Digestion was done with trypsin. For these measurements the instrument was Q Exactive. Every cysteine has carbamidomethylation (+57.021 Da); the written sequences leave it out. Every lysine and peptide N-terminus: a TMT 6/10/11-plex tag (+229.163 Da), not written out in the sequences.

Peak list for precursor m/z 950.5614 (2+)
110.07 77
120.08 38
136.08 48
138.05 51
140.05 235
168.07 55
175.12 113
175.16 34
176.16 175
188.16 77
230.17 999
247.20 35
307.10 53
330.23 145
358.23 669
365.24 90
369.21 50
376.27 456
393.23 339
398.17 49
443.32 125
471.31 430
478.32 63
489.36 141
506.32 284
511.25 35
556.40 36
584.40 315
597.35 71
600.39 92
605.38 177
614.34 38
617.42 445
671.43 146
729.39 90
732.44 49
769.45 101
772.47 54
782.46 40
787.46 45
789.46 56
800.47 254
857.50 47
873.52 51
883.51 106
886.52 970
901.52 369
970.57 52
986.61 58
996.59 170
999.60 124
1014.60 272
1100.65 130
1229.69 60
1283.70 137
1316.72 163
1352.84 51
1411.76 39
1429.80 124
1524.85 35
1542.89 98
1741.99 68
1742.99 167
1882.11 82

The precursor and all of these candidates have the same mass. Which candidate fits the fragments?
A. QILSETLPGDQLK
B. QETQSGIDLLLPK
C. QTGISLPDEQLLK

Answer: A
Looking at matched b and y ions, we get 22 for A, 4 for B and 6 for C.

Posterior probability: 99%
Peak annotations: y1 = 376.27, y2 = 489.36, y3 = 617.42, y4 = 732.44, y5 = 789.46, y6 = 886.52, y7 = 999.60, y8 = 1100.65, y9 = 1229.69, y10 = 1316.72, y11 = 1429.80, y12 = 1542.89, b1 = 358.23, b2 = 471.31, b3 = 584.40, b4 = 671.43, b5 = 800.47, b6 = 901.52, b7 = 1014.60, b10 = 1283.70, b11 = 1411.76, b12 = 1524.85, y3-NH3 = 600.39, b5-H2O = 782.46, b6-H2O = 883.51, b7-H2O = 996.59, a1 = 330.23, a2 = 443.32, a3 = 556.40, a5 = 772.47, a6 = 873.52, a7 = 986.61, internal TLPG = 369.21, internal PGDQ = 398.17, internal PGDQL = 511.25, tag ion = 230.17